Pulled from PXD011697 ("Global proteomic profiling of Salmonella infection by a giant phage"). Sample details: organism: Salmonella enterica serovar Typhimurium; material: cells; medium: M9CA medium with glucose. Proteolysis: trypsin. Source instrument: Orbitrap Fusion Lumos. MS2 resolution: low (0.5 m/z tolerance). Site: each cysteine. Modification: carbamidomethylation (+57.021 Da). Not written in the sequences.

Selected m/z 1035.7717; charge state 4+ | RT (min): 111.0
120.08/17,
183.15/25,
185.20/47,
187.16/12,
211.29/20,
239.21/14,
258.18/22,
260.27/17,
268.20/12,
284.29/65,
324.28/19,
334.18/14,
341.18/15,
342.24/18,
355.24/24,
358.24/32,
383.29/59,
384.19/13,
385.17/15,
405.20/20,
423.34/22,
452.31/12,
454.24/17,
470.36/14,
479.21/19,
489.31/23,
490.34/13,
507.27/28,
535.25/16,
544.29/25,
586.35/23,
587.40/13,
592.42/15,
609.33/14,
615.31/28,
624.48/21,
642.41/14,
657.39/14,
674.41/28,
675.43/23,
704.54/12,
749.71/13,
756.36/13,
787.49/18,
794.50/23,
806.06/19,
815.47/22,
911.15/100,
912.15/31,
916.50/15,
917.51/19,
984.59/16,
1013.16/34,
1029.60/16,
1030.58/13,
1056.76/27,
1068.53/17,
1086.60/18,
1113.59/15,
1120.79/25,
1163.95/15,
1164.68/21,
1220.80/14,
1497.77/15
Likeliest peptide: LAVVSTANQDSPLM(ox)GEAISGASGFPILGLDVW(kyn)EHAYYLK, probable
PTMs: oxidation on M14 and oxidation to kynurenine on W32; Monoisotopic mass: 4139.0561 Da; Error: +0.4 ppm; Intensity explained: 49%; Bonds covered: 21 of 38; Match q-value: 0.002; Measured neutral mass: 4139.058 Da; Residues the ladder does not order: L1-A2, T6-A7, Q9-S11, P12-A17, I18-S19, G20-A21, P25-I26, G28-V31, W32-E33, L38-K39
Peak labels:
* 260.27 = y2 +LK
* 423.34 = y3 +Y
* 586.35 = y4 +Y
* 657.39 = y5 +A
* 794.50 = y6 +H
* 1113.59 = y8 +W(kyn)E
* 1497.77 = y12
* 749.71 = y12²⁺
* 806.06 = y13²⁺ +L
* 911.15 = y15²⁺ +PI
* 984.59 = y16²⁺ +F
* 1013.16 = y17²⁺ +G
* 1056.76 = y18²⁺ +S
* 1120.79 = y20²⁺ +GA
* 1220.80 = y22²⁺ +IS
* 185.20 = b2 +LA
* 284.29 = b3 +V
* 383.29 = b4 +V
* 470.36 = b5 +S
* 642.41 = b7 +TA
* 756.36 = b8 +N
* 1086.60 = b11 +QDS
* 452.31 = b5-H2O
* 624.48 = b7-H2O
* 1068.53 = b11-H2O
* 120.08 = immonium F
* 384.19 = b4+i